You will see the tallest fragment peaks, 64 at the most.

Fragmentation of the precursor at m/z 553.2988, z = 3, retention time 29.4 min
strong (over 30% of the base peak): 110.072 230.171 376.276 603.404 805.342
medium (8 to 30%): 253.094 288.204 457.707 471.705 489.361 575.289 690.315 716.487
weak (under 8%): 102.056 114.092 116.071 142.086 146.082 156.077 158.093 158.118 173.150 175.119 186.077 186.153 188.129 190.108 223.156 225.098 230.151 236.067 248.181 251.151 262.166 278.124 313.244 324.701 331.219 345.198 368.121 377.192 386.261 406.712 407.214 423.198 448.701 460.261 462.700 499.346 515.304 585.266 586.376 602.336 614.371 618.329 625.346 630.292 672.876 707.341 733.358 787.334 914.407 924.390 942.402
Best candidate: [+229.1629]-TEN[+0.9840]N[+0.9840]DHINLK[+229.1629] (99%)
Mods: a TMT 6/10/11-plex tag on the N-terminus, deamidation on N3, deamidation on N4 and a TMT 6/10/11-plex tag on K10
Calculated mass: 1656.8725 Da
Mass error: +1.3 ppm
Explained intensity: 76%
Cleavages seen: 9 of 9
Observed mass: 1656.875 Da
Order taken from the database: none
Peak assignments:
ion	m/z
imm. E	102.056
imm. H	110.072
internal HI-CO	223.156
internal DH-CO	225.098
cleaved tag	230.171
internal HI	251.151
internal DH	253.094
b1	331.219
internal N[+0.9840]DH	368.121
y1	376.276
b2	460.261
b6-H2O++	462.700
b6++	471.705
y2	489.361
b3	575.289
b8++	585.266
y3-NH3	586.376
y3	603.404
b4	690.315
y4	716.487
b5-H2O	787.334
b5	805.342
a6	914.407
b6-H2O	924.390
b6	942.402

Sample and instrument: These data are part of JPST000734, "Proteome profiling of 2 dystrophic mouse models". Taxon: Mus musculus. Conditions of this sample: strain: C57BL/6 background; material: tibialis anterior muscle; health: mixed: healthy and Duchenne muscular dystrophy models; time: 80 weeks of age; multiplexed genotypes: wild type, mdx, mdx52 (3 mice each); fraction: IEF fraction 28. The proteins were cleaved with trypsin. Spectra from Q Exactive, fragmentation method HCD.